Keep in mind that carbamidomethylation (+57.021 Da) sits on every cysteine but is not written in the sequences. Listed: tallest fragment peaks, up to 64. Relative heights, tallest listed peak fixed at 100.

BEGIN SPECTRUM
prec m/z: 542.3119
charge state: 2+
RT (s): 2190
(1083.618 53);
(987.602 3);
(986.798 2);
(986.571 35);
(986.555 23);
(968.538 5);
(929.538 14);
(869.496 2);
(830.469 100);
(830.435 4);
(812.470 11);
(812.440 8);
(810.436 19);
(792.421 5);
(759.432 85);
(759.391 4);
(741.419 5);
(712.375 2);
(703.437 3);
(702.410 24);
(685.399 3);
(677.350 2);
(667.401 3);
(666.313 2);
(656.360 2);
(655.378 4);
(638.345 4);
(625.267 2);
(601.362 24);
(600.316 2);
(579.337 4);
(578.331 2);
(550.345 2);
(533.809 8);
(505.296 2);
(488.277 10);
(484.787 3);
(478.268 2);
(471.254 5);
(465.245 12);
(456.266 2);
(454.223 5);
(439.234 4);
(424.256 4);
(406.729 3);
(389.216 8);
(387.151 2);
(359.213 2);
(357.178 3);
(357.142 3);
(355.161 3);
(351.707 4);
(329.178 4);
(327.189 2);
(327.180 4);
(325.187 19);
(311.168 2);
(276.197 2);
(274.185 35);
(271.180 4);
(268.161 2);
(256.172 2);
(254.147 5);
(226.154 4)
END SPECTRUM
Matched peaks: {"a3": 226.154, "b3": 254.147, "y2": 274.185, "b4": 325.187, "int. VAGT": 329.178, "y6 2+": 351.707, "y3": 389.216, "y8-H2O 2+": 406.729, "y9-H2O 2+": 456.266, "b6-H2O": 465.245, "y4-NH3": 471.254, "y4": 488.277, "b7-H2O": 578.331, "y5": 601.362, "y6": 702.410, "y7-H2O": 741.419, "y7": 759.432, "b9-H2O": 792.421, "b9": 810.436, "y8-H2O": 812.470, "y8": 830.469, "y9": 929.538, "y10-H2O": 968.538, "y10": 986.555}
Peptide matches:
#1 PGVAGTIVDVR	secure, 99%
Mods: none
Molecular formula: C47H82N14O15
Theoretical neutral mass: 1082.6084 Da
Matched intensity: 67%
Bonds covered: 9 of 10
Source protein: DNA-directed RNA polymerase subunit beta (rpoB, B8GZW7)
Species: Caulobacter vibrioides
Neutral mass: 1082.609 Da
Peptide ends: one end was not made by the enzyme

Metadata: The material is from Caulobacter vibrioides NA1000. The digestion used trypsin. Tandem mass spectra were obtained on timsTOF Pro.